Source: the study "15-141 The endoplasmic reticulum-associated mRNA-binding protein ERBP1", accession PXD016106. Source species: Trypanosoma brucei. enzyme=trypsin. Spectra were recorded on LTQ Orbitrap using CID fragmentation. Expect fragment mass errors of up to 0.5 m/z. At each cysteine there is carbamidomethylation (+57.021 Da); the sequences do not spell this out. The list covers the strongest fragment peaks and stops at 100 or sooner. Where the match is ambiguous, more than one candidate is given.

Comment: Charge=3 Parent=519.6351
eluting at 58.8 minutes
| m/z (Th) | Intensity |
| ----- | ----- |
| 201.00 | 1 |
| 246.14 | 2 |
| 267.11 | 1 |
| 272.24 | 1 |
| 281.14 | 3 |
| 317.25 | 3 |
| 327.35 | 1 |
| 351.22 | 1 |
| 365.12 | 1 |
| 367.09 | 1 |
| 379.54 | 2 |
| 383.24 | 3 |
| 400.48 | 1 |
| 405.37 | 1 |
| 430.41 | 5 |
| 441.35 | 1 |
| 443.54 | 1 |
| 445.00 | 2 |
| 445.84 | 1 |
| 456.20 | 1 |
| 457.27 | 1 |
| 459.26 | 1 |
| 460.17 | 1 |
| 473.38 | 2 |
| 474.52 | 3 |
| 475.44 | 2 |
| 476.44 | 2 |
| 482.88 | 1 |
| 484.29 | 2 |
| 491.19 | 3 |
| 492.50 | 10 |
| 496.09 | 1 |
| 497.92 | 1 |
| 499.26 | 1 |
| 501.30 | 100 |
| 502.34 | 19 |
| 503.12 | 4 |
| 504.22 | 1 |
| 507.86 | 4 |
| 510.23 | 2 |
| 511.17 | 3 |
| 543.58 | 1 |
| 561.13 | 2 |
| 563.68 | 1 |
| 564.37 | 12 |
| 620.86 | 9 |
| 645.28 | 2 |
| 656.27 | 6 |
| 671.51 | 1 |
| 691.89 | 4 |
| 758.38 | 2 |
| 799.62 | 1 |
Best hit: QFQQLIQQLLAAR
P(correct): 90%
Competing matches: none
PTMs: none | Chemical formula: C70H117N21O19 | Monoisotopic mass: 1555.8835 Da | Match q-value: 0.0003 | Order not shown by the fragments: Q1-Q8
Fragment assignments:
564.37	b_9 2+
620.86	b_10 2+
430.41	y_4
507.86	b_8 2+
691.89	b_12 2+
317.25	y_3